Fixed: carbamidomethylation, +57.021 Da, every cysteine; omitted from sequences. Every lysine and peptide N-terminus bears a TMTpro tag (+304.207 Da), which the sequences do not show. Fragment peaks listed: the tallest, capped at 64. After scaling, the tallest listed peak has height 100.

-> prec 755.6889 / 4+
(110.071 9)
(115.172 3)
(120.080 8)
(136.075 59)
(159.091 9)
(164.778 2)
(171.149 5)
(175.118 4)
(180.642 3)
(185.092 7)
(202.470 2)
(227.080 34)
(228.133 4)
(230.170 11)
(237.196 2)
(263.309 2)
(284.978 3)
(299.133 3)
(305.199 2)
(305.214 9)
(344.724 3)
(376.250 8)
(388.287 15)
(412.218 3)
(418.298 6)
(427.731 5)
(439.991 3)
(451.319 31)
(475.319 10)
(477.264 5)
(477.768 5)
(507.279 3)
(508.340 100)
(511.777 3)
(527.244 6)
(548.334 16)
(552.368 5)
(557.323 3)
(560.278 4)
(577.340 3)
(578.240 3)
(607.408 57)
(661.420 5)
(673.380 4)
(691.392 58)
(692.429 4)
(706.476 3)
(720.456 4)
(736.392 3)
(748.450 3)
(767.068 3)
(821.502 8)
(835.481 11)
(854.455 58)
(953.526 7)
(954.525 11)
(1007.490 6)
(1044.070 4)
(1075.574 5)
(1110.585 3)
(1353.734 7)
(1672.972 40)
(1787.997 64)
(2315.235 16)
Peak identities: 508.340 y2, 1787.997 b11, 136.075 Imm-Y, 691.392 b4, 854.455 b5, 607.408 y3, 1672.972 b10, 451.319 y1, 548.334 internal-KD, 475.319 b2, 305.214 intact tag, 376.250 b1, 821.502 y5, 185.092 internal-PS, 953.526 b6, 527.244 internal-PSNLD, 661.420 internal-IKD, 228.133 internal-NL, 673.380 b4-H2O, 720.456 internal-SSIK, 748.450 internal-SIKD, 412.218 internal-PSNL, 299.133 internal-PSN, 706.476 y4
Putative peptide: AVSEYVSSIKDPSNLDVVGK
P(correct): 0.90
Competing matches: nothing close
Modified residues: only the fixed ones; Chemical formula: C116[13C]21H226N26[15N]6O42; Mass error: +6.8 ppm; Explained intensity: 71%; Cleavages seen: 12 of 19; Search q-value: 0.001; Protein: Family with sequence similarity 120 member C (Fam120c, A0A8I6A052); Measured neutral mass: 3018.726 Da

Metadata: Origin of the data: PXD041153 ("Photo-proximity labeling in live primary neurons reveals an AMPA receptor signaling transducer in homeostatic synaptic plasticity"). Taxon: Rattus norvegicus. Sample details: material: primary neurons. For digestion, trypsin was used. Instrument used: Orbitrap Exploris 480. Fragment peaks have been charge-reduced to 1+ wherever their charge could be determined.